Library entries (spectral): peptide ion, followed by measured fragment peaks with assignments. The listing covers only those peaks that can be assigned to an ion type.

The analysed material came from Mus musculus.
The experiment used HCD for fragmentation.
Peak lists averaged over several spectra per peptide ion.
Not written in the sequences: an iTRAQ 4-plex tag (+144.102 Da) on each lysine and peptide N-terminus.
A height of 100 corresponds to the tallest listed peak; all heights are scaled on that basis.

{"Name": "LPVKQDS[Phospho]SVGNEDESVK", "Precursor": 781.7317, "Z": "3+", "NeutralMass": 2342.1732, "mz": [145.1086, 230.1983, 258.1933, 291.2148, 363.7590, 390.2832, 427.7877, 454.3096, 477.3146, 485.3034, 519.8146, 563.3293, 588.3458, 606.3572, 698.3911, 712.4120, 721.3840, 749.0720, 762.9101, 776.0597, 820.4340, 820.9344, 850.4265, 896.4531, 964.4680, 994.5129, 1021.4896], "relInt": [56, 26, 34, 36, 5, 9, 5, 3, 18, 17, 12, 12, 6, 18, 6, 10, 12, 100, 6, 5, 8, 11, 10, 8, 5, 60, 22], "ion": ["whole tag", "a1", "b1", "y1", "b4^2", "y2", "b5^2", "b3", "y3", "b6^2", "b7-H3PO4^2", "b8-H3PO4^2", "y4-H2O", "y4", "b11-H3PO4^2", "int(PVKQD)", "y5", "precursor-H3PO4^3", "b12-H3PO4^2", "precursor-NH3^3", "b13-H3PO4^2", "b13-H3PO4^2 isotope", "y6", "y14-H3PO4^2", "y7", "y16-H3PO4^2", "y8"]}
Chance of being right: 90%
Lower-ranked matches: LPVKQDSS[Phospho]VGNEDESVK 10%